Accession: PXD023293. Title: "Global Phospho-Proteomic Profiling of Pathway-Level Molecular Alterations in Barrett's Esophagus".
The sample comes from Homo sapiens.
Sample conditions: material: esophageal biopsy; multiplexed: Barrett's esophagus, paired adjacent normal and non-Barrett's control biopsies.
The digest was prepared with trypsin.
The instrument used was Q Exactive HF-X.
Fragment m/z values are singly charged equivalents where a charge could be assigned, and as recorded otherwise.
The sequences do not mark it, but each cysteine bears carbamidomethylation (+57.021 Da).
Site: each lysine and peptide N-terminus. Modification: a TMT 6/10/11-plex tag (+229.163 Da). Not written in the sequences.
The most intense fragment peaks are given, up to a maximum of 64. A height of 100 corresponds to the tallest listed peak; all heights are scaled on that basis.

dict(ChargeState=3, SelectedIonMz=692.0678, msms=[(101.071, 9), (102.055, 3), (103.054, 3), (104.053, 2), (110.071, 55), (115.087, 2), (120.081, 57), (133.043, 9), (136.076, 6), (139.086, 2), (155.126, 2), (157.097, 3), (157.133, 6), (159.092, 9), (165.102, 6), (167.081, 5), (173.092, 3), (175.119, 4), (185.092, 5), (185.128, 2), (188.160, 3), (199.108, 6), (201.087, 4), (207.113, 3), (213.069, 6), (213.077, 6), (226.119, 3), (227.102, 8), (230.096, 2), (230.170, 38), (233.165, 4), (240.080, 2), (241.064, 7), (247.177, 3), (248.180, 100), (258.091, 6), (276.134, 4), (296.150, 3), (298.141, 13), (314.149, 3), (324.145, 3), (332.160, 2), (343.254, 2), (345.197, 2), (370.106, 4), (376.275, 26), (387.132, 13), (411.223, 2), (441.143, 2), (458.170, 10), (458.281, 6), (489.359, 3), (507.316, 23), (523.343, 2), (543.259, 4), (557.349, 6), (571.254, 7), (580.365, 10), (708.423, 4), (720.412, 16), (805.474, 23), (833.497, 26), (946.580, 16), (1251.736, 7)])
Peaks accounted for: 101.071 [imm. Q], 110.071 [imm. H], 120.081 [imm. F], 136.076 [imm. Y], 159.092 [imm. W], 226.119 [PQ internal], 230.170 [intact tag], 296.150 [HW-CO internal], 324.145 [HW internal], 343.254 [b1+], 376.275 [y1+], 458.281 [b2+], 523.343 [y2+], 557.349 [b3+], 580.365 [y3+], 708.423 [y4+], 720.412 [b4+], 805.474 [y5+], 833.497 [b5+], 946.580 [b6+]
First choice: LDVYLIHWPQGFK
Probability: 99%
Molecular formula: C96[13C]8H154N20[15N]2O22
Share of listed intensity explained: 50%
Cleavages seen: 11 of 12